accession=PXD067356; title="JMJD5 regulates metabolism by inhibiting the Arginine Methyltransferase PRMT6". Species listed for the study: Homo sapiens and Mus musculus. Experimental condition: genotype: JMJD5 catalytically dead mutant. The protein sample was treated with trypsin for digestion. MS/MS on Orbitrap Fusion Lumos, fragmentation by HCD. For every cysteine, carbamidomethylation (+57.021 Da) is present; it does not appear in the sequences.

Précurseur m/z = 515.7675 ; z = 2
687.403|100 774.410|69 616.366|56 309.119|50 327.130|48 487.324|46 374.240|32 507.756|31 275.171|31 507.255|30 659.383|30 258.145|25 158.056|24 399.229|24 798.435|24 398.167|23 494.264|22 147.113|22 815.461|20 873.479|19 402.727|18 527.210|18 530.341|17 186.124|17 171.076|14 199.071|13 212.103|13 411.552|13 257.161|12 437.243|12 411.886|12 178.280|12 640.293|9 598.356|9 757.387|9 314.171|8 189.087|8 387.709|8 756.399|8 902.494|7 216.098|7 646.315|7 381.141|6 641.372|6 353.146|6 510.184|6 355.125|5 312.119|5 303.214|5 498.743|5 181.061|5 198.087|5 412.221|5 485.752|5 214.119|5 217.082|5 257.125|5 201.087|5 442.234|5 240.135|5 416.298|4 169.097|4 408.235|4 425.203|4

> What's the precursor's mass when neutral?
The m/z less the proton mass (1.00728), all multiplied by 2, is 1029.520 Da.

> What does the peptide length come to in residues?
It contains 8 residues.

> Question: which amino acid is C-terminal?
Residue: lysine (K).

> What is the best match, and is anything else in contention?
#1 [+43.0058]-NVDENIRK - 85%

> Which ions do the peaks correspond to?
147.11: y1, 303.21: y2, 416.30: y3, 530.34: y4, 659.38: y5, 774.41: y6, 387.71: y6^2+, 873.48: y7, 437.24: y7^2+, 158.06: b1, 257.13: b2, 257.16: y4-17^2+, 641.37: y5-18, 756.40: y6-18, 757.39: y6-17, 355.13: b3-17, 507.26: parent-17^2+, 507.76: parent-17^2+ M+1

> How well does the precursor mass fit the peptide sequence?
Since the calculated m/z is 515.7674, the error works out to +0.1 ppm.